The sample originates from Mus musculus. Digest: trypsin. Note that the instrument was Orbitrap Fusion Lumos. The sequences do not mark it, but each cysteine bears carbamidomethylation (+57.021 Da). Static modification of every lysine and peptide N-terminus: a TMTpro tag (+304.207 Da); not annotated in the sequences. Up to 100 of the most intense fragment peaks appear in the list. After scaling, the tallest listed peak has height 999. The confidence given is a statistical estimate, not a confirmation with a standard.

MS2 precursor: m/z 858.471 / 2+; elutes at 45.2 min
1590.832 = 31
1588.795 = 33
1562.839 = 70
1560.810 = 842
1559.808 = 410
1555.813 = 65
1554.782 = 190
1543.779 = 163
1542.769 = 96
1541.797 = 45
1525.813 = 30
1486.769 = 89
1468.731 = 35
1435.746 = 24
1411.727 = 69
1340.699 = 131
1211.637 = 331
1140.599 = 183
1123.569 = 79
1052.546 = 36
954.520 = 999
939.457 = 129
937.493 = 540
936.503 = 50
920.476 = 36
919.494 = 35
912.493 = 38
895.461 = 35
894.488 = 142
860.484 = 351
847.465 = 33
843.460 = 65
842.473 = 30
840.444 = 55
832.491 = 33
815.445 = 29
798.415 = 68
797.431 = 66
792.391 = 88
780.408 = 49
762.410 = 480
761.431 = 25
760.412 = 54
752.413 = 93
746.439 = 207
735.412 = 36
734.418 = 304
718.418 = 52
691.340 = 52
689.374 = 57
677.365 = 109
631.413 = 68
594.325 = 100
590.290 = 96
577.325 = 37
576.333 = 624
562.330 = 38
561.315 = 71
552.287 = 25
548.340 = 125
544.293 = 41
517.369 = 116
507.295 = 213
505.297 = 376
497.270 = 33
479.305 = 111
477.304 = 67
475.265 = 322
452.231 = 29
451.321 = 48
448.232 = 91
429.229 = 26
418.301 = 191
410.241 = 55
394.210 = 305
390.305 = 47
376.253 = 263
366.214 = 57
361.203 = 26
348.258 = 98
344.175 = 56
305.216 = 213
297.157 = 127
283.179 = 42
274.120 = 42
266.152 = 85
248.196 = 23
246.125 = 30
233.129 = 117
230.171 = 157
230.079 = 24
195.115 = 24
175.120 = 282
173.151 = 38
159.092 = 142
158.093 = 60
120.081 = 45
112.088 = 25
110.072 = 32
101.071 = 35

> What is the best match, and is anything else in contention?
AEAWPPAQISWR, firm, 99%

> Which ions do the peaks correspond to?
imm. Q 101.07, imm. R-NH3 112.09, y1-NH3 158.09, imm. W 159.09, y1 175.12, int(PP) 195.12, int(SW-CO) 246.13, int(PPA) 266.15, int(SW) 274.12, int(PAQ) 297.16, cleaved tag 305.22, y2-NH3 344.18, a1 348.26, y2 361.20, b1 376.25, int(PPAQ) 394.21, int(PAQI) 410.24, y3 448.23, int(AWPP) 452.23, a2 477.30, int(PAQIS) 497.27, b2 505.30, int(PPAQI) 507.30, y4-NH3 544.29, a3 548.34, y4 561.32, b3 576.33, int(PPAQIS) 594.33, y5 689.37, a4 734.42, y6 760.41, b4 762.41, y7-NH3 840.44, y8-H2O 936.50, y8-NH3 937.49, y8 954.52, y9-NH3 1123.57, y9 1140.60, y10 1211.64, b11 1541.80

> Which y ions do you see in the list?
y1, y2, y3, y4, y5, y6, y8, y9 and y10.